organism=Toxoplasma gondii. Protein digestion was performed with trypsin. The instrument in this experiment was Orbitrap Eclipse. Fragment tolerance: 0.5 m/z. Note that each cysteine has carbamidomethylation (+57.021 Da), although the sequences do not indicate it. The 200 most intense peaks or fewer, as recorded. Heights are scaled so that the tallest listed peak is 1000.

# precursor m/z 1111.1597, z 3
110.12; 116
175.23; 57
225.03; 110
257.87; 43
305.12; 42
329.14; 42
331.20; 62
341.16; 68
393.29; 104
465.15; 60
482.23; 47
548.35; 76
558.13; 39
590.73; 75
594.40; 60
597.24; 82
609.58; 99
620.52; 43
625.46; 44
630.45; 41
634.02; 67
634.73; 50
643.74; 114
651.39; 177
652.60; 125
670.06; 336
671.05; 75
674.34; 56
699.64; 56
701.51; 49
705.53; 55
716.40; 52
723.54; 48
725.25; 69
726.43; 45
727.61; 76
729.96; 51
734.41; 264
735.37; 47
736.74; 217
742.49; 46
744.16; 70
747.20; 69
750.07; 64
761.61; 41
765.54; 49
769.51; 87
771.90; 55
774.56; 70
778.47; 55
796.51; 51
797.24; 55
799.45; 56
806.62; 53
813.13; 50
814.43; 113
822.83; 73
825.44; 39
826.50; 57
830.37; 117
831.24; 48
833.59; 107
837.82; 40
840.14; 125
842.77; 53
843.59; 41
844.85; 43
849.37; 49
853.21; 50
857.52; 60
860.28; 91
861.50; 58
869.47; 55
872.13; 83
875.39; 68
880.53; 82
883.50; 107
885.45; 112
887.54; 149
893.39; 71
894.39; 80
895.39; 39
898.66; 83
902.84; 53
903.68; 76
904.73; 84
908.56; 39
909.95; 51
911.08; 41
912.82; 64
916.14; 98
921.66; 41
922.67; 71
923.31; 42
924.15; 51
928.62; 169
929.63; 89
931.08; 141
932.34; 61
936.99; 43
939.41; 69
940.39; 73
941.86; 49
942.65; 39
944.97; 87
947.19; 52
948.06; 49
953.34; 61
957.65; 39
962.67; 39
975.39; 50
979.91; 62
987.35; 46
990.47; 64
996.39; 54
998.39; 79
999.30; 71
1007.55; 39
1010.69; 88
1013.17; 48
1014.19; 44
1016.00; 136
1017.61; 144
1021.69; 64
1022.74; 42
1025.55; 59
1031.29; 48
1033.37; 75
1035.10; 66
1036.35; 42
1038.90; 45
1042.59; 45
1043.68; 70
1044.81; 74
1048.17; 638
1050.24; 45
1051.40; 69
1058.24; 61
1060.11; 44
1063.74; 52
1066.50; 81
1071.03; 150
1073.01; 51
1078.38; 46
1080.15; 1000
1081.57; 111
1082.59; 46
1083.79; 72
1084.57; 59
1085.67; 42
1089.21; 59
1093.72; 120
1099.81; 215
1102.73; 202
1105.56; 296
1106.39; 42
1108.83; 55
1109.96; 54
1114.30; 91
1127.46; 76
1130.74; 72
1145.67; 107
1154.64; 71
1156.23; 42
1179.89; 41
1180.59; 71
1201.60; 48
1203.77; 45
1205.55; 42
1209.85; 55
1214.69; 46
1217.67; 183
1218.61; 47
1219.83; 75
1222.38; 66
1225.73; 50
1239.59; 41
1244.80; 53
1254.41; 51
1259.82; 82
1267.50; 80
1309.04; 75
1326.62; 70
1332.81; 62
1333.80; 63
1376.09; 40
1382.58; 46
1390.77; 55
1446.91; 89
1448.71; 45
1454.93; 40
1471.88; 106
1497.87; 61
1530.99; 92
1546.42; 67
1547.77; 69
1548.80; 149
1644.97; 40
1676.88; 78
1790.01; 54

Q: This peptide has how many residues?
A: Its length is 31 residues.

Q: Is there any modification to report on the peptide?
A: No reportable modification.

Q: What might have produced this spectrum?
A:
#1 HSQEDKASDDTAADALETNDSSDNYGPRPPK	99%

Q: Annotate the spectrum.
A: imm. H at 110.12, b2 at 225.03, y3 at 341.16, b4 at 482.23, y5 at 594.40, b5 at 597.24, y11(2+) at 609.58, b12(2+) at 643.74, y6 at 651.39, b13-H2O(2+) at 670.06, b14(2+) at 736.74, y7 at 814.43, b24(3+) or y24-H2O(3+) at 840.14, b8 at 883.50, y8 at 928.62, y8 isotope at 929.63, y17(2+) at 931.08, b9 at 998.39, y9 at 1043.68, precursor-H2O(3+) at 1105.56, y10 at 1130.74, y11 at 1217.67, y11 isotope at 1218.61, b24(2+) or y24-H2O(2+) at 1259.82, b12-H2O at 1267.50, y13 at 1446.91, y14 at 1547.77, y15 at 1676.88, y16 at 1790.01

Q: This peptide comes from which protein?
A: Transmembrane protein (TGME49_237230, S8G4M3), residues 21 to 51.

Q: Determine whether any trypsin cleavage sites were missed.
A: 1, after K6.

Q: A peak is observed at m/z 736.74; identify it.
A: The annotation at m/z 736.74 is b14(2+), which stands for the first 14 residues (HSQEDKASDDTAAD), charge 2+.